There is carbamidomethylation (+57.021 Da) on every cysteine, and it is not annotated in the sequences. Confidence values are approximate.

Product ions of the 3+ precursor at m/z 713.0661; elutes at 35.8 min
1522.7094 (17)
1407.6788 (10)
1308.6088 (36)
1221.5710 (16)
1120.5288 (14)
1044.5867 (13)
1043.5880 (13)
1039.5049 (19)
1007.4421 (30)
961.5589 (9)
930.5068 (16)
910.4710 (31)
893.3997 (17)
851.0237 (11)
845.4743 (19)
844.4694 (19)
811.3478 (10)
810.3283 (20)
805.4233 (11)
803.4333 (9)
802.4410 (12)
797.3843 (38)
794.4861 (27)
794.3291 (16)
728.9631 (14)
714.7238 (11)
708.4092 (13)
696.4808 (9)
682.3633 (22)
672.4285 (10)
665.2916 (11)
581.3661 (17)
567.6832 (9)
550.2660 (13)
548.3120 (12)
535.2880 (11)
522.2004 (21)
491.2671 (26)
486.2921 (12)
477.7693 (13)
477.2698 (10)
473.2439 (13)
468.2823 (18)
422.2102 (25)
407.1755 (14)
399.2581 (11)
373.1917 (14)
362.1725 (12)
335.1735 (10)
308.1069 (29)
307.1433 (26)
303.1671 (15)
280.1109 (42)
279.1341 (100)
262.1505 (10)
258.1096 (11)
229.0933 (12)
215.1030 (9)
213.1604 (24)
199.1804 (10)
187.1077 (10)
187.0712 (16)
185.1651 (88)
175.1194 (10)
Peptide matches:
1. AIFREQVHLIQNAIIESR - fairly high
Modified residues: none
Error: -1.8 ppm
Explained intensity: 12%
Bond coverage: 7 of 17
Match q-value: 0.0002
Precursor neutral mass: 2136.176 Da
Marked peaks: 175.1194 is y1, 262.1505 is y2, 802.4410 is y7, 930.5068 is y8, 1043.5880 is y9, 844.4694 is b7, 491.2671 is b8++, 845.4743 is b7 M+1, 1044.5867 is y9 M+1

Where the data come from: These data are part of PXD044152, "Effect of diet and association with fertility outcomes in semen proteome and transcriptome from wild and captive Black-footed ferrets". Sample from Mustela nigripes. The sample: material: semen (pooled by diet group); method: C18 nanoLC 60 min, Orbitrap Exploris 480, data-dependent acquisition. Enzymatic digestion was performed using trypsin.